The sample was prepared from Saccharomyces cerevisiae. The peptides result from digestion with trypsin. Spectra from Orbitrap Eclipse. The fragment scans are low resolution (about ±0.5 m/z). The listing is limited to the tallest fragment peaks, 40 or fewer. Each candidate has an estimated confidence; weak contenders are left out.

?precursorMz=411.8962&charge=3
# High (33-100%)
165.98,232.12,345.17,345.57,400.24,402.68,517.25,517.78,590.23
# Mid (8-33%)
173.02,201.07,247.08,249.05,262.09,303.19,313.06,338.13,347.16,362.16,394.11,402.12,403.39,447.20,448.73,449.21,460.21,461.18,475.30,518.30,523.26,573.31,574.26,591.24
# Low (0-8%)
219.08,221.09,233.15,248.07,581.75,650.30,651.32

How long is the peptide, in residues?
Residues: 10.

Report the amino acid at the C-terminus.
Arginine, i.e. R.

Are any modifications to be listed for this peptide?
No modifications to list.

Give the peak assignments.
| m/z | ion |
|---|---|
| 173.02 | a2 |
| 201.07 | b2 |
| 303.19 | y2 |
| 338.13 | b3 |
| 345.57 | y8+++ |
| 448.73 | y7++ |
| 517.25 | y8++ |
| 581.75 | y9++ |
| 650.30 | y5 |

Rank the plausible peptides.
1) AEHFVSFLKR: 0.98

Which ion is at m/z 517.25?
That peak, m/z 517.25, is y8++: the last 8 residues (HFVSFLKR), charge 2+.

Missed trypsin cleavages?
Yes: after K9 (1 in all).

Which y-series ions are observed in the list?
y2, y5, y7, y8 and y9.